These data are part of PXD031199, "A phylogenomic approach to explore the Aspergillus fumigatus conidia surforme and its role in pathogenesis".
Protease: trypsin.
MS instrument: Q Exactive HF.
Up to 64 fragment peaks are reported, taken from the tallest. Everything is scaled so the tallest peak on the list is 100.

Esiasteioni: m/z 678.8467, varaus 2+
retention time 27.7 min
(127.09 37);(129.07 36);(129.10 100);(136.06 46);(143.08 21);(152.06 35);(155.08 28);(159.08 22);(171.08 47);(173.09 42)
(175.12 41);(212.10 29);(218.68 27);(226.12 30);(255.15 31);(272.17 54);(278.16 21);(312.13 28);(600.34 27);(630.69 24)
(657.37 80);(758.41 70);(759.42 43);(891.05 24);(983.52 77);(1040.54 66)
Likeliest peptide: GASTGPQTGINTPR
How sure: 0.99
Could also be: none
PTMs: none
Molecular formula: C55H93N19O21
Mass error: -0.4 ppm
Specificity: one end was not made by the enzyme
Order not fixed by the main ion series: G1-A2, S3-T4, P6-Q7, I10-T12
Assignments:
(127.09 37) <GP-CO internal>;(129.07 36) <b2>;(129.10 100) <?>;(136.06 46) <?>;(143.08 21) <?>;(152.06 35) <?>;(155.08 28) <GP internal>;(159.08 22) <AS internal>;(171.08 47) <?>;(173.09 42) <?>
(175.12 41) <y1>;(212.10 29) <?>;(218.68 27) <?>;(226.12 30) <PQ internal>;(255.15 31) <y2-NH3>;(272.17 54) <y2>;(278.16 21) <?>;(312.13 28) <?>;(600.34 27) <y5>;(630.69 24) <?>
(657.37 80) <y6>;(758.41 70) <y7>;(759.42 43) <?>;(891.05 24) <?>;(983.52 77) <y9>;(1040.54 66) <y10>